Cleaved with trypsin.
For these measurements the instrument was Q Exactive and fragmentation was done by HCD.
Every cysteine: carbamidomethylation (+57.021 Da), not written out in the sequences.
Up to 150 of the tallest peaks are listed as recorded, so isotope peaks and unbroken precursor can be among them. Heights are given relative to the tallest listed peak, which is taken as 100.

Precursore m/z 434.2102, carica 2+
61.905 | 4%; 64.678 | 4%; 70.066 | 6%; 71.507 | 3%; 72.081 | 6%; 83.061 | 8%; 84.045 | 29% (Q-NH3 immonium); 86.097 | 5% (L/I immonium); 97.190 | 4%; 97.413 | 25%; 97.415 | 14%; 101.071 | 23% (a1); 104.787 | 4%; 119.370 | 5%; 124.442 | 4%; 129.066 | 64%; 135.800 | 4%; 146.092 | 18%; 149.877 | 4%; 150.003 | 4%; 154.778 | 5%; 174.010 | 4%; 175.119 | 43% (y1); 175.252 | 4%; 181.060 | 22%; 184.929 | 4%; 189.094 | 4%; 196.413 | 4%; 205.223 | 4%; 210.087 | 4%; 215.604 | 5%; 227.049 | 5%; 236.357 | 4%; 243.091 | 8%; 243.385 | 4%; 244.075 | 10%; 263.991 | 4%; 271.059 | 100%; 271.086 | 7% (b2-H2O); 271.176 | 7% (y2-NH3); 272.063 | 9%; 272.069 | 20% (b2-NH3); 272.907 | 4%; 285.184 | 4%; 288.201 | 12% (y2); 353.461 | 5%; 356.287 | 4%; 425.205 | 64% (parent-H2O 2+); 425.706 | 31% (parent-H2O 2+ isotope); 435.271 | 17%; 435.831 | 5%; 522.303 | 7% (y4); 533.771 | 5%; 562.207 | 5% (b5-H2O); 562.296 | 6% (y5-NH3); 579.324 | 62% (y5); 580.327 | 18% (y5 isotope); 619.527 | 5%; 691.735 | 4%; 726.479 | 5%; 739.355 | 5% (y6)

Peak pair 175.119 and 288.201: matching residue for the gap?
The peaks are 113.082 apart, matching leucine or isoleucine (L/I) with residue mass 113.084.

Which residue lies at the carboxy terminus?
That is arginine (R).

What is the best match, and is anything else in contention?
QCGSFLR
Assignment confidence: 99%

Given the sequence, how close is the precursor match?
The computed m/z is 434.2107; the error is therefore -1.2 ppm.

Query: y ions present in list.
y1, y2, y4, y5 and y6.